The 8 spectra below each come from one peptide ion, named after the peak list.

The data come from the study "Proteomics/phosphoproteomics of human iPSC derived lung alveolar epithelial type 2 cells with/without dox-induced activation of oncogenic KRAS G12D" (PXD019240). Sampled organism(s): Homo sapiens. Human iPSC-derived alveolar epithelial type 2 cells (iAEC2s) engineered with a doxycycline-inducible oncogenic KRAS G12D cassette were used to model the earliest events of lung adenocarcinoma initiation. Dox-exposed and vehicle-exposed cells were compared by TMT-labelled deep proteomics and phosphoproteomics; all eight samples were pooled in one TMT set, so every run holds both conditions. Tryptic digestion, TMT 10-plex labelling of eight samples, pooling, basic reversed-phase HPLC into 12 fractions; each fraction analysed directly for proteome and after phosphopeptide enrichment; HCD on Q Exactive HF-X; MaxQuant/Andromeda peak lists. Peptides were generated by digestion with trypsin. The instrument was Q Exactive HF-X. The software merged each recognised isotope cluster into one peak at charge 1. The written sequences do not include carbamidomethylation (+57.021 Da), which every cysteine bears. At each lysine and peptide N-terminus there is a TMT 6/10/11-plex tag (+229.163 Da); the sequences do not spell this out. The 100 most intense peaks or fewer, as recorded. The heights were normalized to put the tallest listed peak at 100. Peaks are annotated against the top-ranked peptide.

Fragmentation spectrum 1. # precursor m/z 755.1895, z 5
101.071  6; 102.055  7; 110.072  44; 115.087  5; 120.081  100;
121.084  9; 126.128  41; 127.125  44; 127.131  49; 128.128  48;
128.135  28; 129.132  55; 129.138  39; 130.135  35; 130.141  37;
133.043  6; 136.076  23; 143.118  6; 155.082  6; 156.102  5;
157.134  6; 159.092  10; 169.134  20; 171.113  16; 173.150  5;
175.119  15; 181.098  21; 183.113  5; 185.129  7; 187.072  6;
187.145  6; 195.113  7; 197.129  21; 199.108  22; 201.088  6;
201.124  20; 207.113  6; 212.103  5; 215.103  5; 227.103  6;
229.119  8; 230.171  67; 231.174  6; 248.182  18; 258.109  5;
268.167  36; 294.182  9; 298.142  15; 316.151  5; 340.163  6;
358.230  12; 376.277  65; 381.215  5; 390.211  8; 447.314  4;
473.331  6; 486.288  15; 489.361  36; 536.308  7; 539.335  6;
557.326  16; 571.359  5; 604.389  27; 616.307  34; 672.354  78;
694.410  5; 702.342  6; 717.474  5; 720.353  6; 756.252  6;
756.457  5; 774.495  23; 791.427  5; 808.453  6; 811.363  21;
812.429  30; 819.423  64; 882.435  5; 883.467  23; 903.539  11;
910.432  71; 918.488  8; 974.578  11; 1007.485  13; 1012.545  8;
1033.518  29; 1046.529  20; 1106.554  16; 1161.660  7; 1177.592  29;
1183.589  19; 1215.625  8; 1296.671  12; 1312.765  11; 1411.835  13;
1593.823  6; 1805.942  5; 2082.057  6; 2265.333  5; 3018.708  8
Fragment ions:
mz,ion
175.119,y_1 +R
390.211,y_3 +TN
616.307,y_5 +PE
812.429,y_7 +PV
883.467,y_8 +A
1046.529,y_9 +Y
1183.589,y_10 +H
1296.671,y_11 +I
1805.942,y_17
358.230,b_1 +Q
486.288,b_2 +Q
557.326,b_3 +A
672.354,b_4 +D
819.423,b_5 +F
918.488,b_6 +V
1033.518,b_7 +D
1215.625,b_9-18
791.427,a_5
268.167,int APV
294.182,int PVP
298.142,int DLS-18
316.151,int DLS
340.163,int PNGA
101.071,imm Q
102.055,imm E
110.072,imm H
120.081,imm F
136.076,imm Y
230.171,tag ion
126.128,reporter ion
127.125,reporter ion
127.131,reporter ion
128.128,reporter ion
128.135,reporter ion
129.132,reporter ion
129.138,reporter ion
130.135,reporter ion
130.141,reporter ion
121.084,imm F isotope
231.174,tag ion isotope
Plausible peptides:
1) QQADFVDLSFPTISSTGPNGAIIHYAPVPETNR (confidence 0.99)

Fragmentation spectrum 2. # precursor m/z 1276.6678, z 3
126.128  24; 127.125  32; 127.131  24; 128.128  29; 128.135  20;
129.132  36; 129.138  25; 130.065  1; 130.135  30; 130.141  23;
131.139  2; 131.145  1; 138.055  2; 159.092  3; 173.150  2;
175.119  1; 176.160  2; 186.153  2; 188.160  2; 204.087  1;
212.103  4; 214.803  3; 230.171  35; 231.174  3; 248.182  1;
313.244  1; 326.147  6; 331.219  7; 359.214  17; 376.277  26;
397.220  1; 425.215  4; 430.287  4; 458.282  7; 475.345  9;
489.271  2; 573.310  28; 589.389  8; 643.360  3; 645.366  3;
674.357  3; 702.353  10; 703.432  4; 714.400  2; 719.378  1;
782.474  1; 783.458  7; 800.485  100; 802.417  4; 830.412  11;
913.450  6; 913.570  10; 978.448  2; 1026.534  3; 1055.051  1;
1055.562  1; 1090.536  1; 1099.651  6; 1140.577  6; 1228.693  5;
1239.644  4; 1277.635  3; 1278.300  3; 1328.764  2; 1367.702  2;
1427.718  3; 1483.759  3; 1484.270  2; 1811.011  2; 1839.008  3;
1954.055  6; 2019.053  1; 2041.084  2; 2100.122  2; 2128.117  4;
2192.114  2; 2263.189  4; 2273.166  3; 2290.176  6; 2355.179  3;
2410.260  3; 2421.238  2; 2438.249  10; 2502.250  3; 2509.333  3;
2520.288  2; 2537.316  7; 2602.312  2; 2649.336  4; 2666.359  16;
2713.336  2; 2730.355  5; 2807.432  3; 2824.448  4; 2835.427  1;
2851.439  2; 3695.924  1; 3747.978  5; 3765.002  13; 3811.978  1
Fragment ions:
mz,ion
376.277,y_1 +K
475.345,y_2 +V
589.389,y_3 +N
703.432,y_4 +N
800.485,y_5 +P
913.570,y_6 +I
1099.651,y_7 +W
1228.693,y_8 +E
359.214,b_1 +E
458.282,b_2 +V
573.310,b_3 +D
702.353,b_4 +E
830.412,b_5 +Q
1090.536,b_7 +M(+15.99)L
783.458,y_5-17
913.450,b_6-64
1026.534,b_7-64
1140.577,b_8-64
1239.644,b_9-64
1367.702,b_10-64
1839.008,b_12-64
2290.176,b_16-64
2851.439,b_20-64
331.219,a_1
430.287,a_2
674.357,a_4
802.417,a_5
212.103,int PN
326.147,int PNN
425.215,int PNNV
159.092,imm W
230.171,tag ion
126.128,reporter ion
127.125,reporter ion
127.131,reporter ion
128.128,reporter ion
128.135,reporter ion
129.132,reporter ion
129.138,reporter ion
130.135,reporter ion
130.141,reporter ion
131.139,reporter ion
131.145,reporter ion
231.174,tag ion isotope
Plausible peptides:
1) EVDEQM(+15.99)LNVQNKNSSYFVEWIPNNVK (confidence 0.99)

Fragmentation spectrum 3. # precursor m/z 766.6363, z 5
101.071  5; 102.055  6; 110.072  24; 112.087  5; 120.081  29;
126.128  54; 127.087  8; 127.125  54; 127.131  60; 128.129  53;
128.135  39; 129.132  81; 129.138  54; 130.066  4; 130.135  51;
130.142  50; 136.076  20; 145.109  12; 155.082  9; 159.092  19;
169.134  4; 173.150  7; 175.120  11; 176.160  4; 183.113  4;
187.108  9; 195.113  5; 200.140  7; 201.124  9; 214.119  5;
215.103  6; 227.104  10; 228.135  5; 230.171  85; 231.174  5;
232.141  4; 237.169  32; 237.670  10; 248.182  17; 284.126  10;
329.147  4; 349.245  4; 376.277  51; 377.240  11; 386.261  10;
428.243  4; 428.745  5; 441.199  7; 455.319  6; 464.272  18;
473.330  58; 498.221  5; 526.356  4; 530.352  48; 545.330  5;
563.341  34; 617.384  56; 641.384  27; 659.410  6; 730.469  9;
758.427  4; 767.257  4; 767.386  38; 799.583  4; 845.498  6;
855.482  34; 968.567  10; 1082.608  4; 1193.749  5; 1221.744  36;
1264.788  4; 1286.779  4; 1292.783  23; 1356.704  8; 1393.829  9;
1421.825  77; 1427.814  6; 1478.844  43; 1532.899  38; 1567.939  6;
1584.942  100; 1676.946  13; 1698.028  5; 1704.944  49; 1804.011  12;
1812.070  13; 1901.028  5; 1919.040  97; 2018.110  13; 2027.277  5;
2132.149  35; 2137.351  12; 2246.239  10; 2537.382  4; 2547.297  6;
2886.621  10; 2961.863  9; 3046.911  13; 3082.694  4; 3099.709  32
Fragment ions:
mz,ion
376.277,y_1 +K
473.330,y_2 +P
237.169,y_2^2+
530.352,y_3 +G
617.384,y_4 +S
730.469,y_5 +I
845.498,y_6 +D
1584.942,y_11
1698.028,y_12 +L
1812.070,y_13 +N
2537.382,y_20
377.240,b_1 +F
464.272,b_2 +S
563.341,b_3 +V
1221.744,b_7
1292.783,b_8 +A
1421.825,b_9 +E
1478.844,b_10 +G
1704.944,b_12 +PE
1804.011,b_13 +V
1919.040,b_14 +D
2018.110,b_15 +V
2132.149,b_16 +N
3099.709,b_23
455.319,y_2-18
545.330,b_3-18
1901.028,b_14-18
3082.694,b_23-17
349.245,a_1
1193.749,a_7
1264.788,a_8
1393.829,a_9
1676.946,a_12
127.087,int PG-28
155.082,int PG
183.113,int IS-18
187.108,int SV
200.140,int NL-28
201.124,int IS
214.119,int VN
215.103,int VD
227.104,int PE
228.135,int NL
284.126,int EGP
329.147,int DVN
441.199,int PEVD
526.356,int PKA
641.384,int PKAD
659.410,int PGFK
855.482,int PKADVD
102.055,imm E
120.081,imm F
230.171,tag ion
126.128,reporter ion
127.125,reporter ion
127.131,reporter ion
128.129,reporter ion
128.135,reporter ion
129.132,reporter ion
129.138,reporter ion
130.135,reporter ion
130.142,reporter ion
231.174,tag ion isotope
237.670,y_2^2+ isotope
Plausible peptides:
1) FSVPGFKAEGPEVDVNLPKADVDISGPK (confidence 0.99)

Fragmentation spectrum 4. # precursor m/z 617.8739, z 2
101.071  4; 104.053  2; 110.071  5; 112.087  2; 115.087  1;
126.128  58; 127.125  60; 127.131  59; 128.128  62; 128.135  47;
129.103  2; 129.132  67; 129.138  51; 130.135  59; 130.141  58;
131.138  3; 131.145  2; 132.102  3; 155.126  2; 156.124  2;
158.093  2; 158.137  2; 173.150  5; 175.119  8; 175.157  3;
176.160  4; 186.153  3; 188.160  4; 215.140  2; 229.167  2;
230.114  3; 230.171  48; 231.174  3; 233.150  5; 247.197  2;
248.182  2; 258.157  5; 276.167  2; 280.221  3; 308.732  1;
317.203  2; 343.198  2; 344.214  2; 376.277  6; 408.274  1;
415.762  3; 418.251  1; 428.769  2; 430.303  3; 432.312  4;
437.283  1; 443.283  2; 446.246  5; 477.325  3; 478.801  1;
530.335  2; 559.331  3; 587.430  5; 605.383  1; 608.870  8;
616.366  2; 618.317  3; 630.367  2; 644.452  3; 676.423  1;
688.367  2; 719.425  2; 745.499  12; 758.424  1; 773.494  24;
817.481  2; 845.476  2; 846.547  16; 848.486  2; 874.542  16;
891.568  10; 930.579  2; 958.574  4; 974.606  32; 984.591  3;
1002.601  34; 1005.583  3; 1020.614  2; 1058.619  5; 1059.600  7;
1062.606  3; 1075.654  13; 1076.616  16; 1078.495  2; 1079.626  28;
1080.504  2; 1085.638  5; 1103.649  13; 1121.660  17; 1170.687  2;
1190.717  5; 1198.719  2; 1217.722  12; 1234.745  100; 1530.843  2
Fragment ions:
mz,ion
376.277,y_1 +K
477.325,y_2 +T
605.383,y_3 +Q
676.423,y_4 +A
317.203,b_1 +S
446.246,b_2 +E
559.331,b_3 +L
630.367,b_4 +A
758.424,b_5 +Q
418.251,a_2
608.870,precursor-18^2+
1234.745,precursor
101.071,imm Q
230.171,tag ion
126.128,reporter ion
127.125,reporter ion
127.131,reporter ion
128.128,reporter ion
128.135,reporter ion
129.132,reporter ion
129.138,reporter ion
130.135,reporter ion
130.141,reporter ion
131.138,reporter ion
131.145,reporter ion
231.174,tag ion isotope
Plausible peptides:
1) SELAQTK (confidence 0.85)
2) KGETQTL (confidence 0.10)

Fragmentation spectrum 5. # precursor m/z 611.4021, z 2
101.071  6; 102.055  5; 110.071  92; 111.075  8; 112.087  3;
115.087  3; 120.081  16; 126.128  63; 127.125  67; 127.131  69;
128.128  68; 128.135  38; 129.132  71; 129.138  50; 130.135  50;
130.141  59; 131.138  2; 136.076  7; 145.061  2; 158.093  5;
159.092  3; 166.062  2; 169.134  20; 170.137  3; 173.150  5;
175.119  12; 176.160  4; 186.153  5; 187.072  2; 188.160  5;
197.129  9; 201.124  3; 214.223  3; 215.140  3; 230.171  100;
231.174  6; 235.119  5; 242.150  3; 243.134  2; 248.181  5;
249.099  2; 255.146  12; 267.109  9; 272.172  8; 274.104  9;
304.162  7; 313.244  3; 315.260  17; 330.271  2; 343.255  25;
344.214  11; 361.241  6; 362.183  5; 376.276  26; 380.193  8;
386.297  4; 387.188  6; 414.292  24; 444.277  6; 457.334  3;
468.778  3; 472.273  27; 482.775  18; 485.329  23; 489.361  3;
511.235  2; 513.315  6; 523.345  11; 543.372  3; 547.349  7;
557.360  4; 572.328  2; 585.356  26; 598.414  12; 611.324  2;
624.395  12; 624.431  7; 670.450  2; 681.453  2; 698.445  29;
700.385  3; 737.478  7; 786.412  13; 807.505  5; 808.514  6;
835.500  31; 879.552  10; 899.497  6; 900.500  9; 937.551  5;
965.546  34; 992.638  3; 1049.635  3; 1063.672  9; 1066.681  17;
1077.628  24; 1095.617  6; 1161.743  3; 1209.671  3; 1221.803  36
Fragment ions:
mz,ion
376.276,y_1 +K
523.345,y_2 +F
624.395,y_3 +T
737.478,y_4 +L
808.514,y_5 +A
879.552,y_6 +A
343.255,b_1 +L
414.292,b_2 +A
485.329,b_3 +A
598.414,b_4 +L
681.453,b_5-18
315.260,a_1
386.297,a_2
457.334,a_3
1221.803,precursor
120.081,imm F
230.171,tag ion
126.128,reporter ion
127.125,reporter ion
127.131,reporter ion
128.128,reporter ion
128.135,reporter ion
129.132,reporter ion
129.138,reporter ion
130.135,reporter ion
130.141,reporter ion
131.138,reporter ion
231.174,tag ion isotope
Plausible peptides:
1) LAALTFK (confidence 0.99)

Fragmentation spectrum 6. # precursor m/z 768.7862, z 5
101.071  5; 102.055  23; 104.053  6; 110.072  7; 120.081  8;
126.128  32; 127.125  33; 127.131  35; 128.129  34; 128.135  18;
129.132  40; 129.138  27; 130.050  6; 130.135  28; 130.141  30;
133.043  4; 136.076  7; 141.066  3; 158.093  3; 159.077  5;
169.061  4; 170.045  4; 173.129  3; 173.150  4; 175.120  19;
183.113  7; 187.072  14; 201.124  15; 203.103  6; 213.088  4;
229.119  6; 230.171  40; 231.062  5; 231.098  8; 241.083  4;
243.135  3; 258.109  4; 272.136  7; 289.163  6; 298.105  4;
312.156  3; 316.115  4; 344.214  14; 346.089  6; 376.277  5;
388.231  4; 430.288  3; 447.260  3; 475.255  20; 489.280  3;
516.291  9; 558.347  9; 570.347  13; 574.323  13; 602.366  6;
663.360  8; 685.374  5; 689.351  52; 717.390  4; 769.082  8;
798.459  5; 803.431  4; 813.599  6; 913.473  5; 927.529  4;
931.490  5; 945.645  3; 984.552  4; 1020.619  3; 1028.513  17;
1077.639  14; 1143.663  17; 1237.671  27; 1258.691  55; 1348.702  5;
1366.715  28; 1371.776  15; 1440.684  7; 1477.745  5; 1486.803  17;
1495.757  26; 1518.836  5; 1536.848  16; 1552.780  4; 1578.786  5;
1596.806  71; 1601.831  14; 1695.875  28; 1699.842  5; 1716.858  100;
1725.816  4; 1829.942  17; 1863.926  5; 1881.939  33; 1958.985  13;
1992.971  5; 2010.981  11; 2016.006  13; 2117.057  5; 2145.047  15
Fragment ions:
mz,ion
175.120,y_1 +R
289.163,y_2 +N
388.231,y_3 +V
516.291,y_5 +GA
663.360,y_6 +F
1020.619,y_7 +K
1077.639,y_8 +G
1237.671,y_9 +C
1366.715,y_10 +E
1495.757,y_11 +E
1596.806,y_12 +T
1695.875,y_13 +V
1881.939,y_15 +GE
2010.981,y_16 +E
344.214,b_1 +N
475.255,b_2 +M
574.323,b_3 +V
689.351,b_4 +D
1143.663,b_6 +PK
1258.691,b_7 +D
1371.776,b_8 +I
1486.803,b_9 +D
1601.831,b_10 +D
1716.858,b_11 +D
1829.942,b_12 +L
1958.985,b_13 +E
2016.006,b_14 +G
2145.047,b_15 +E
158.093,y_1-17
272.136,y_2-17
1348.702,y_10-18
1477.745,y_11-18
1578.786,y_12-18
1863.926,y_15-18
1992.971,y_16-18
1699.842,b_11-17
447.260,a_2
2117.057,a_15
159.077,int EG-28
169.061,int EG-18
173.129,int VT-28
183.113,int VT-18
187.072,int EG
201.124,int VT
203.103,int TE-28
213.088,int DP
229.119,int DI
231.062,int DD
231.098,int TE
243.135,int LE
298.105,int EGE-18
312.156,int VDP
316.115,int EGE
346.089,int DDD
570.347,int DPK
685.374,int DPKD
798.459,int PKDID
102.055,imm E
104.053,imm M
120.081,imm F
133.043,imm C(cam)
230.171,tag ion
126.128,reporter ion
127.125,reporter ion
127.131,reporter ion
128.129,reporter ion
128.135,reporter ion
129.132,reporter ion
129.138,reporter ion
130.135,reporter ion
130.141,reporter ion
Plausible peptides:
1) NMVDPKDIDDDLEGEVTEECGKFGAVNR (confidence 0.99)

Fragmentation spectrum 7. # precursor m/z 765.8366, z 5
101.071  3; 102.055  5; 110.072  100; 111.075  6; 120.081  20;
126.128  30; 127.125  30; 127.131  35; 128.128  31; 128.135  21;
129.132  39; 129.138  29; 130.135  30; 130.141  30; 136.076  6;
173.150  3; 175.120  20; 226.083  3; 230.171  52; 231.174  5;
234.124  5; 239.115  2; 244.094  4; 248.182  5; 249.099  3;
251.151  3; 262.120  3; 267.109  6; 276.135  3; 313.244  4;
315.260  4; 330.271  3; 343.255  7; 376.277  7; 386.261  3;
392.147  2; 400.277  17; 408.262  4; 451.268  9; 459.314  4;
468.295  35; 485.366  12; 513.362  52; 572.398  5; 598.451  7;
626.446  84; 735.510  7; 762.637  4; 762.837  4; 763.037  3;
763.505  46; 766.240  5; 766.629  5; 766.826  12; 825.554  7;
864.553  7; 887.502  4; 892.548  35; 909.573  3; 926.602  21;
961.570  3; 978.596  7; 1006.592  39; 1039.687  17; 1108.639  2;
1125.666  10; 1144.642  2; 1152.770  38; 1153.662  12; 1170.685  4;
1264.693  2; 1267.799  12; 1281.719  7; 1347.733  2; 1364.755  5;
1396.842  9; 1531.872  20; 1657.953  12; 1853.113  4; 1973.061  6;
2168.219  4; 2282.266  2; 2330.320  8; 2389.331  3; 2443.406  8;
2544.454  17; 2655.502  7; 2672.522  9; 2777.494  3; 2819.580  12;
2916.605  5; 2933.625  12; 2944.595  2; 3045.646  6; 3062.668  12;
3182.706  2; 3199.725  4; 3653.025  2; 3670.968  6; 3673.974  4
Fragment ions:
mz,ion
175.120,y_1 +R
468.295,y_4 +PPV
825.554,y_5 +K
926.602,y_6 +T
1039.687,y_7 +I
1152.770,y_8 +I
1267.799,y_9 +D
1396.842,y_10 +E
1657.953,y_12 +NF
1973.061,y_15 +AED
2330.320,y_16 +K
2443.406,y_17 +L
2544.454,y_18 +T
2672.522,y_19 +Q
2819.580,y_20 +F
2933.625,y_21 +N
3062.668,y_22 +E
3199.725,y_23 +H
343.255,b_1 +I
400.277,b_2 +G
513.362,b_3 +I
626.446,b_4 +L
763.505,b_5 +H
892.548,b_6 +E
1006.592,b_7 +N
1153.662,b_8 +F
1281.719,b_9 +Q
1853.113,b_12 +TLK
2168.219,b_15 +AED
2282.266,b_16 +N
451.268,y_4-17
909.573,y_6-17
2655.502,y_19-17
2916.605,y_21-17
3045.646,y_22-17
3182.706,y_23-17
1264.693,b_9-17
1364.755,b_10-18
315.260,a_1
485.366,a_3
598.451,a_4
735.510,a_5
864.553,a_6
978.596,a_7
1125.666,a_8
226.083,int EN-18
234.124,int NF-28
239.115,int HE-28
244.094,int EN
249.099,int HE-18
251.151,int LH
262.120,int NF
267.109,int HE
276.135,int FQ
392.147,int FED
459.314,int TK
572.398,int TLK
101.071,imm Q
102.055,imm E
110.072,imm H
120.081,imm F
230.171,tag ion
126.128,reporter ion
127.125,reporter ion
127.131,reporter ion
128.128,reporter ion
128.135,reporter ion
129.132,reporter ion
129.138,reporter ion
130.135,reporter ion
130.141,reporter ion
111.075,imm H isotope
231.174,tag ion isotope
Plausible peptides:
1) IGILHENFQTLKAEDNFEDIITKPPVR (confidence 0.99)

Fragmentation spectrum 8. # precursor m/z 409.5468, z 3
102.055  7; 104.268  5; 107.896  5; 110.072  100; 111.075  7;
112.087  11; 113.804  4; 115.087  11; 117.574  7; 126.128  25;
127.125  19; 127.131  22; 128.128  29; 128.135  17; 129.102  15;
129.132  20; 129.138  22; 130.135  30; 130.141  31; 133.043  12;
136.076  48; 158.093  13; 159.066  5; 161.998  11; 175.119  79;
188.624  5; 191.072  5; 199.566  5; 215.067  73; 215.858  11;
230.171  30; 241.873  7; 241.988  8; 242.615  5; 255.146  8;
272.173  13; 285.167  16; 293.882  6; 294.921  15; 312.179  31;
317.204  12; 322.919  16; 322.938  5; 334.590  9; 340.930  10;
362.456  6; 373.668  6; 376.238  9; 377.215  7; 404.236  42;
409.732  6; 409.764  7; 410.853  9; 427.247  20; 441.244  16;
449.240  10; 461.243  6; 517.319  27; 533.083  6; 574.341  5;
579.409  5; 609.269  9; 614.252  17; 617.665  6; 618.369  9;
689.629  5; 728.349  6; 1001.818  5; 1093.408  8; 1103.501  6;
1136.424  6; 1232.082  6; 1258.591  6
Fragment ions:
mz,ion
175.119,y_1 +R
312.179,y_2 +H
449.240,y_3 +H
609.269,y_4 +C
317.204,b_1 +S
404.236,b_2 +S
517.319,b_3 +L
618.369,b_4 +T
158.093,y_1-17
376.238,a_2
110.072,imm H
112.087,imm R-17
133.043,imm C(cam)
230.171,tag ion
126.128,reporter ion
127.125,reporter ion
127.131,reporter ion
128.128,reporter ion
128.135,reporter ion
129.132,reporter ion
129.138,reporter ion
130.135,reporter ion
130.141,reporter ion
111.075,imm H isotope
Plausible peptides:
1) SSLTCHHR (confidence 0.99)